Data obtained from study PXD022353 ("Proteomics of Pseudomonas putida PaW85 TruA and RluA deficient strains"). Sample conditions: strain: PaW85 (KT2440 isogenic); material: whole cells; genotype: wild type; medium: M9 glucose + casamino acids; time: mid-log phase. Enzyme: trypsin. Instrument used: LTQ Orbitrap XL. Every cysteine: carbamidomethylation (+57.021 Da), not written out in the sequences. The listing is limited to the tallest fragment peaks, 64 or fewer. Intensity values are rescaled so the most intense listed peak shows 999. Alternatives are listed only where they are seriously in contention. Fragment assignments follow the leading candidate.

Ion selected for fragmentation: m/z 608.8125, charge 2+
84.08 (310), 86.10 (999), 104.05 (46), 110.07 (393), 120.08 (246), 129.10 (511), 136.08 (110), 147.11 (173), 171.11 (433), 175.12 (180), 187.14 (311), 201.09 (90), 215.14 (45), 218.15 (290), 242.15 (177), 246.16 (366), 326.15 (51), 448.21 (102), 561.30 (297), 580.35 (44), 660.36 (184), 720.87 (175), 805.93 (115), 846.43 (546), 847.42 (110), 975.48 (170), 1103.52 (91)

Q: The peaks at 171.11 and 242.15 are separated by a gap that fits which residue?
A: The peaks are 71.04 apart, matching alanine (A) with residue mass 71.04.

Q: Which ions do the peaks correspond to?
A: 86.10 -> imm(L/I) | 171.11 -> b2 | 175.12 -> y1 | 201.09 -> AE internal | 242.15 -> b3 | 246.16 -> y2 | 448.21 -> y4 | 561.30 -> y5 | 660.36 -> y6 | 846.43 -> y8 | 975.48 -> y9 | 1103.52 -> y11

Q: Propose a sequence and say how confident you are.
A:
1. LGAEGEVLSDAR, probability 0.99